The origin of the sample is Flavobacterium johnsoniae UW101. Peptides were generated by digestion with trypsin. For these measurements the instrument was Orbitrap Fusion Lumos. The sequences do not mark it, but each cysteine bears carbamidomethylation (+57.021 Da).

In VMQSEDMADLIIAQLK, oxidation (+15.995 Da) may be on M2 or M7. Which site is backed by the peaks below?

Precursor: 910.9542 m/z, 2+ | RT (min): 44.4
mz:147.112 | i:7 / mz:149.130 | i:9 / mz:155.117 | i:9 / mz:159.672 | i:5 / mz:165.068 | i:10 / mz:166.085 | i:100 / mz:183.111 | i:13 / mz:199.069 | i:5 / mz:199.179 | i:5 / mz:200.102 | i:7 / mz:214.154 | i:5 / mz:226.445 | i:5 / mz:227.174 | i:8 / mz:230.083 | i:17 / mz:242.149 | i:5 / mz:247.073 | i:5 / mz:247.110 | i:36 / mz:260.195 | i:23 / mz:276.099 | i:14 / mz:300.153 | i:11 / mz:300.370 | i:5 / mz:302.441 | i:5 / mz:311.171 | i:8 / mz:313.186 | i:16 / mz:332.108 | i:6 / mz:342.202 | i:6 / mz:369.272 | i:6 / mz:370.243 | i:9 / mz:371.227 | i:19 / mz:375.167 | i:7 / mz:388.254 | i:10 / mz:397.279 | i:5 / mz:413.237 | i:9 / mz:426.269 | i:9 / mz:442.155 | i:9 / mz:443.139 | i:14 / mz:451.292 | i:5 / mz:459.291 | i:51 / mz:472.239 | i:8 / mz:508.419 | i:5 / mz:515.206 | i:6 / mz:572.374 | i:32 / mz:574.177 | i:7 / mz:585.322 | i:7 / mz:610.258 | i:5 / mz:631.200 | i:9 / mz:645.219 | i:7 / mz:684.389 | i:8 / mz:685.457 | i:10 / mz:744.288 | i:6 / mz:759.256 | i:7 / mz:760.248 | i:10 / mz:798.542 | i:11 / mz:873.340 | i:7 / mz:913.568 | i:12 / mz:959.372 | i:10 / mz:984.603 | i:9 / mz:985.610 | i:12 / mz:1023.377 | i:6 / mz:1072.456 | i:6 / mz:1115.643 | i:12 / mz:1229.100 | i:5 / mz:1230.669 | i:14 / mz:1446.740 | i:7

So it is M2: VM[Oxidation]QSEDMADLIIAQLK. The evidence from b2 at 247.110, y10 at 1115.643 and y11 at 1230.669 fits M2 and not M7.

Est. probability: 0.99
Peak labels:
y4: 459.291
b2: 247.110
y5: 572.374
y2: 260.195
y3-NH3: 371.227
internal-IAQ: 313.186
y11: 1230.669
b2-CH4SO: 183.111
y8: 913.568
y10: 1115.643
y7: 798.542
internal-ADL: 300.153
y6: 685.457
b9-CH4SO: 959.372
y3: 388.254
internal-IIAQ: 426.269
y3-H2O: 370.243
y9: 984.603
internal-ADLI: 413.237
b3-CH4SO: 311.171
b3: 375.167
y1: 147.112
y13: 1446.740
b10-CH4SO: 1072.456
b9: 1023.377
internal-DLI: 342.202
internal-SED: 332.108